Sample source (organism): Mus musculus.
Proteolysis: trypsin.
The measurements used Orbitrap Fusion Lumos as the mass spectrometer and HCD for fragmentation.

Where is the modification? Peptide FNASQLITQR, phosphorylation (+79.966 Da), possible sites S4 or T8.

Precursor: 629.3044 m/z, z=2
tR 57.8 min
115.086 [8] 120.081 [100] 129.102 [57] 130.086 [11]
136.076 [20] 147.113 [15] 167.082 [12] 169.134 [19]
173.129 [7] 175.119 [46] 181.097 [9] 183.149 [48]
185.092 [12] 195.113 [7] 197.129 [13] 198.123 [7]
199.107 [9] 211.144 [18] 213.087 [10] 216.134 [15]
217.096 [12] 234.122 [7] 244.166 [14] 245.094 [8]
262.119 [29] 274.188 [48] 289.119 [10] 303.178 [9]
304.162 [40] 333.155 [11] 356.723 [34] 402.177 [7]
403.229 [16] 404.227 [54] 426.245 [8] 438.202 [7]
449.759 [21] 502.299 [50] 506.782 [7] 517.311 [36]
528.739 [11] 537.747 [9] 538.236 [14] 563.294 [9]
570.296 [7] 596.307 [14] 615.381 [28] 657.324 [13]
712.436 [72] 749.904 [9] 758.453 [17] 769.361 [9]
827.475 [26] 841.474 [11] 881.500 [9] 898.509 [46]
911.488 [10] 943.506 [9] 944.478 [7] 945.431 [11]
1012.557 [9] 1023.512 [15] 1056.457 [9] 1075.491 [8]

The modification is located at S4, i.e. FNAS(ph)QLITQR. It is S4, and not T8, that fits y3 at 404.227, y4 at 517.311 and y6 at 758.453.

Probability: 99%
Identified fragments:
120.08 → F immonium
175.12 → y1
234.12 → a2
245.09 → b2-NH3
262.12 → b2
303.18 → y2
333.16 → b3
402.18 → b4-H3PO4
404.23 → y3
449.76 → y8-H3PO4^2
506.78 → y9-H3PO4^2
517.31 → y4
758.45 → y6
827.48 → y7-H3PO4
898.51 → y8-H3PO4
1012.56 → y9-H3PO4